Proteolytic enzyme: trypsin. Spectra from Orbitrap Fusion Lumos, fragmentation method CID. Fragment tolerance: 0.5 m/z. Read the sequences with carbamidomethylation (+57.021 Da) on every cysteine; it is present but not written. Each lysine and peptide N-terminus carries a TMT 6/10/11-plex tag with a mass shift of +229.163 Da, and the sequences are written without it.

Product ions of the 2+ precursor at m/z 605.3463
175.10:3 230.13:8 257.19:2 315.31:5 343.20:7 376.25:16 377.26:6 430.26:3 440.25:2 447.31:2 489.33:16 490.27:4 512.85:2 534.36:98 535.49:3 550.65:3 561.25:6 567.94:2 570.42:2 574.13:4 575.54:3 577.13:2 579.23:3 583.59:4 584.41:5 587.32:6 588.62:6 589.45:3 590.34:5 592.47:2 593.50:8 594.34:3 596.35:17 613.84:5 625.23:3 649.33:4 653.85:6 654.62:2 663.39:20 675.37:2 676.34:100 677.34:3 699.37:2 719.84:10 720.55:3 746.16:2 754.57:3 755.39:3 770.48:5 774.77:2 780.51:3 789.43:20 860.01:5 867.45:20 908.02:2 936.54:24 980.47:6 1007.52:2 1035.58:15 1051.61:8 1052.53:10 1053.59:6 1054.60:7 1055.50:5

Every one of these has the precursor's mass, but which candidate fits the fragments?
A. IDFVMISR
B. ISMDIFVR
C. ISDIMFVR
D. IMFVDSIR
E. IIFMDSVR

B (ISMDIFVR). Count of matched b and y ions: 5 for A, 12 for B, 8 for C, 7 for D and 7 for E.

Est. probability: 0.99
Annotated peaks: 175.10: y1, 257.19: y2-NH3, 315.31: a1, 343.20: b1, 430.26: b2, 534.36: y4, 535.49: y4 M+1, 561.25: b3, 596.35: prec-H2O++, 649.33: y5, 676.34: b4, 677.34: b4 M+1, 789.43: b5, 867.45: y7, 936.54: b6, 1035.58: b7